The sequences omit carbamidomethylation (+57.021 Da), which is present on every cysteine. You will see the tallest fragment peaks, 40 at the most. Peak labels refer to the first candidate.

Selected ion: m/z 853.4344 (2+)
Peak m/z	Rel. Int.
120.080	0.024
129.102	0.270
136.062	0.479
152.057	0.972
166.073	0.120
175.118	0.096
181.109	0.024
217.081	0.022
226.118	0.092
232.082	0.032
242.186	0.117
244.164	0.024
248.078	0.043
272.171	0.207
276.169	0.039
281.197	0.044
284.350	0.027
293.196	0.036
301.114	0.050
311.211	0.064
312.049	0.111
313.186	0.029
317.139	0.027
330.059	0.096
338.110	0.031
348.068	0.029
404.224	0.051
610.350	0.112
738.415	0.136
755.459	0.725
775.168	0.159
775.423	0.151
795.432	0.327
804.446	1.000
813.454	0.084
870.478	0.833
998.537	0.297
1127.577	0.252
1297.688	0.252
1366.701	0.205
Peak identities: 175.12 -> y1, 276.17 -> y2, 404.22 -> y3, 870.48 -> y8, 998.54 -> y9, 1127.58 -> y10, 1297.69 -> y12, 242.19 -> b2, 1366.70 -> y13-H3PO4, 311.21 -> b3-H3PO4, 610.35 -> b6-H3PO4, 738.42 -> b7-H3PO4, 804.45 -> p-H3PO4(2+), 226.12 -> internal QP, 313.19 -> internal ALQ, 338.11 -> internal LS[+79.9663]G
Best match: KLS[+79.9663]GLEQPQGALQTR [99%]
Calculated monoisotopic mass: 1704.8560 Da
Error: -1.0 ppm
Cleavages seen: 8 of 14
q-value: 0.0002
Organism: Homo sapiens
Order not shown by the fragments: K1-L2, G4-L5, P8-L12

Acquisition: Species: Homo sapiens. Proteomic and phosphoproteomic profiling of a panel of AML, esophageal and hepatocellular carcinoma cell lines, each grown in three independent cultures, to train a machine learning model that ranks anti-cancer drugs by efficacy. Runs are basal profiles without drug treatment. Conditions of this sample: material: cancer cell line. The protein sample was treated with trypsin for digestion. The spectra were recorded on Q Exactive Plus.